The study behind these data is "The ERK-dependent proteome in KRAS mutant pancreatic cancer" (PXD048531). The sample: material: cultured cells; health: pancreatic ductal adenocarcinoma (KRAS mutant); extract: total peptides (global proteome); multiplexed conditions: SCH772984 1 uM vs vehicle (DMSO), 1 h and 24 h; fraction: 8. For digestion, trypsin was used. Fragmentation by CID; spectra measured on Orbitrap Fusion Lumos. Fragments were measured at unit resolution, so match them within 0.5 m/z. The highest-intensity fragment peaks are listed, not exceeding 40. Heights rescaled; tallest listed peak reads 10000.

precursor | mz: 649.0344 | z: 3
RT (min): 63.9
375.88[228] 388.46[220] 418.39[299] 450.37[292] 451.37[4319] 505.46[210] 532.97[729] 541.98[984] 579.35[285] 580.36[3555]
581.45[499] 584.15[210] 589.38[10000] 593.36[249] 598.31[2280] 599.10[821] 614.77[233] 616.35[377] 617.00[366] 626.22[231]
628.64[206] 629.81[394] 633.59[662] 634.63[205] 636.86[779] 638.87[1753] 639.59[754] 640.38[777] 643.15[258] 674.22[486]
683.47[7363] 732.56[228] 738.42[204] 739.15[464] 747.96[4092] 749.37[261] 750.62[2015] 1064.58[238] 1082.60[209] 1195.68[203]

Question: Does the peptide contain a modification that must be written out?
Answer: Yes, namely a TMTpro tag on the N-terminus, carbamidomethylation on C5 and a TMTpro tag on K13.

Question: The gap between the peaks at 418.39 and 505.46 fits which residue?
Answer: Spacing 87.07 -> serine (S), residue mass 87.03.

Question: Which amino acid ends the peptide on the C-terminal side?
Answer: Lysine, symbol K.

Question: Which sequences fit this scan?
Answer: [TMTpro]-LSTGC[Carbamidomethyl]TGTLVAEK[TMTpro]
Posterior probability: 99%

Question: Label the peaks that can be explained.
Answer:
mz,ion
589.38,b9-H2O²⁺
683.47,b11²⁺
451.37,y1
747.96,b12²⁺
580.36,y2
598.31,b9²⁺
750.62,y4
638.87,b10-H2O²⁺
541.98,b8²⁺
532.97,b8-H2O²⁺
581.45,y2 M+1
418.39,b1
1064.58,b8-H2O
375.88,y4²⁺
732.56,y4-H2O
505.46,b2
1082.60,b8
1195.68,b9

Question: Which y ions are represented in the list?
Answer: y1, y2 and y4.

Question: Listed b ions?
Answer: b1, b2, b8, b9, b11 and b12.

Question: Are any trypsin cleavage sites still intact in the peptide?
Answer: No missed cleavages.